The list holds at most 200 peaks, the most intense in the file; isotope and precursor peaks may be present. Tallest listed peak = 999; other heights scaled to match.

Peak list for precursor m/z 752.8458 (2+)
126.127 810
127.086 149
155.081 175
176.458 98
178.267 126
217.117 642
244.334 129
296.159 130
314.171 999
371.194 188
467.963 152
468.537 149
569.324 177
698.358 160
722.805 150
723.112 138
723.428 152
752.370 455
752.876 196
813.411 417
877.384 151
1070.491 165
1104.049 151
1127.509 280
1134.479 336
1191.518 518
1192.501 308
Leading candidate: (tmt)-M(ox)QQEDQEGPPT
Confidence: 90%
PTMs: a TMT 6/10/11-plex tag on the N-terminus and oxidation on M1 | Formula: C58[13C]4H98N15[15N]O25S | Monoisotopic mass: 1503.6714 Da | Protein's organism: Homo sapiens | Precursor neutral mass: 1503.677 Da | Stretches of unproven order: M1-D5, Q6-E7, P10-T11
Fragment matches: 126.127 reporter, 127.086 internal GP-CO, 155.081 internal GP, 217.117 y(2), 296.159 y(3)-H2O, 314.171 y(3), 371.194 y(4), 569.324 b(3)-CH4SO, 877.384 b(5), 1070.491 b(7)-CH4SO, 1127.509 b(8)-CH4SO, 1134.479 b(7), 1191.518 b(8)

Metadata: Species in the dataset: Homo sapiens and Rattus norvegicus. Proteolysis: Arg-C. Instrument: Orbitrap Fusion Lumos (fragmentation by HCD).